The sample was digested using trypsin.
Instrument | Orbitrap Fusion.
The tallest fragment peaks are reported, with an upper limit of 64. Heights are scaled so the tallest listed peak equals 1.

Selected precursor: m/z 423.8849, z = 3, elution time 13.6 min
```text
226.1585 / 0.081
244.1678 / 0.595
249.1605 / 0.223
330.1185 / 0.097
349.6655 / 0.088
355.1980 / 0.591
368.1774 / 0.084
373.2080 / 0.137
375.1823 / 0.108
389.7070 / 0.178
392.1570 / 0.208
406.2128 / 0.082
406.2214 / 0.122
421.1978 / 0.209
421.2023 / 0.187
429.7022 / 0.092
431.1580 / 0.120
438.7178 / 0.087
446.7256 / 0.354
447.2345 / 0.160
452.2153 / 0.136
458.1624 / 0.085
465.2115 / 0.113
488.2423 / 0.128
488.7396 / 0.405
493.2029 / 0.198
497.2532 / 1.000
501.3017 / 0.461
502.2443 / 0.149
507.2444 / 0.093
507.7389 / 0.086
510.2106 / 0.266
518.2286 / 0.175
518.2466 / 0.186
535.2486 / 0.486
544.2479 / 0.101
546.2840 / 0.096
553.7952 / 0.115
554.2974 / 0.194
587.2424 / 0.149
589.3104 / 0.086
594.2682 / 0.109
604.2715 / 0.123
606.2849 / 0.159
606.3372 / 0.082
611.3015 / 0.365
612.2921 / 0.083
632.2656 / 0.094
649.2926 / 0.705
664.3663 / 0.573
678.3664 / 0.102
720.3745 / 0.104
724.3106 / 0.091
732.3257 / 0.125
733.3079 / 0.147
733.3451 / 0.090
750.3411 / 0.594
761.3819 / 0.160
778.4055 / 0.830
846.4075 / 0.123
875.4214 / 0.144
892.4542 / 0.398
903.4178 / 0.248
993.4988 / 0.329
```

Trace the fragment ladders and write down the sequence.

Given a precursor m/z of 423.8849 and a charge of 3+, the neutral mass equals 1268.633 Da.

y series, read from the C-terminus, beginning at water plus a proton (19.018):
y2 244.1678: +225.1500 = a gap that could be K + P
y3 373.2080: +129.0402 = E
y4 501.3017: +128.0937 = K
y5 664.3663: +163.0646 = Y
y6 778.4055: +114.0392 = N
y7 892.4542: +114.0487 = N
y8 993.4988: +101.0446 = T
Last y ion to MH+: 276.14 = a gap that could be L/I + Y

So far the sequence reads [276.14]TNNYKE[225.1500], with masses in place of the unread parts.

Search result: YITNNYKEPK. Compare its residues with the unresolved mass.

YI weighs 276.147, for the gap of 276.14.
PK weighs 225.148, for the gap of 225.1500.
The whole peptide comes to 1268.640 Da, against 1268.633 measured.

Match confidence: almost certain, 99%
Interpreted peaks:
497.2532  y8++
778.4055  y6
244.1678  y2
355.1980  y3-H2O
664.3663  y5
535.2486  internal-NYKE
501.3017  y4
488.7396  y8-NH3++
892.4542  y7
446.7256  y7++
993.4988  y8
249.1605  a2
392.1570  internal-NNY
493.2029  internal-TNNY
389.7070  y6++
761.3819  y6-NH3
606.2849  b5
875.4214  y7-NH3
373.2080  y3
488.2423  y8-H2O++
553.7952  y9++